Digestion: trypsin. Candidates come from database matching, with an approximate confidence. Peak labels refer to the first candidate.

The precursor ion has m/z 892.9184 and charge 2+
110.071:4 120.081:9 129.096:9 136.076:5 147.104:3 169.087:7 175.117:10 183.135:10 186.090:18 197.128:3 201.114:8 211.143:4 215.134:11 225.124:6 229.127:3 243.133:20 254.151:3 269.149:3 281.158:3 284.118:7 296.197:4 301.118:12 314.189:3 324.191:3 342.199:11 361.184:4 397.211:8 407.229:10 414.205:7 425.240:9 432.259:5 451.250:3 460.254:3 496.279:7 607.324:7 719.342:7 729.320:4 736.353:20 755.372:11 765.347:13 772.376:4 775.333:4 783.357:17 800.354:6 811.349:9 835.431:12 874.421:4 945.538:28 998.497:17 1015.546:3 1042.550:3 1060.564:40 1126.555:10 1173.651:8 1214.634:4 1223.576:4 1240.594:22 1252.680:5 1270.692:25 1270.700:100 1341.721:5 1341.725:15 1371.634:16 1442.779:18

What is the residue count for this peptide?
Its length is 15 residues.

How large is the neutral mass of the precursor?
1783.822 Da, i.e. (m/z − 1.00728) × 2.

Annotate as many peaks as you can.
175.117 is y1 | 361.184 is y3 | 460.254 is y4 | 607.324 is y5 | 736.353 is y6 | 835.431 is y7 | 998.497 is y8 | 1126.555 is y9 | 1240.594 is y10 | 1371.634 is y11 | 186.090 is b2 | 301.118 is b3 | 414.205 is b4 | 719.342 is y6-NH3 | 1223.576 is y10-NH3 | 120.081 is immonium F | 136.076 is immonium Y

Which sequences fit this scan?
NADLMNQYVEFVADR (0.99)